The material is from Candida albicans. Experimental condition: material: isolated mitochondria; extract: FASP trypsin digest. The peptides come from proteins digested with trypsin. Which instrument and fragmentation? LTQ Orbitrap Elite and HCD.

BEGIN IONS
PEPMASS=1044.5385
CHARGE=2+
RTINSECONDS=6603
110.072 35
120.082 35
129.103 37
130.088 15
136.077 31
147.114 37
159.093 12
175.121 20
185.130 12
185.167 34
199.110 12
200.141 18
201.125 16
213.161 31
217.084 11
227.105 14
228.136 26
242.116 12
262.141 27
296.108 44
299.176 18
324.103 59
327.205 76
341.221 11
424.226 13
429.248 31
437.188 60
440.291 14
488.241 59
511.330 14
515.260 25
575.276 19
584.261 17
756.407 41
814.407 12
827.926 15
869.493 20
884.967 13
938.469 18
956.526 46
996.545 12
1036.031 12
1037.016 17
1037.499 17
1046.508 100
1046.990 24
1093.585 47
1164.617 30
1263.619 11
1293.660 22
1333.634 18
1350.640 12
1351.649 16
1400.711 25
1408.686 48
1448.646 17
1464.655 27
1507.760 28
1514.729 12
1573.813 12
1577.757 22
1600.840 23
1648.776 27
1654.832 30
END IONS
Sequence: VINIALNSLNNPDLSPEDK + a sodium ion in place of a proton (+21.982 Da) (site open), highly likely
Measured neutral mass: 2087.062 Da
Labelled peaks: y1-H2O 129.10, y1-NH3 130.09, y1 147.11, a2 185.17, b2 213.16, y2 262.14, int NIA 299.18, b3 327.21, int INI 341.22, b4 440.29, y4 488.24, b5 511.33, y5 575.28, y17++ 938.47, p-NH3++ 1036.03, y12 1350.64, y12 isotope 1351.65, b13 1400.71, y13 1464.66, y14 1577.76, b15 1600.84, y15 1648.78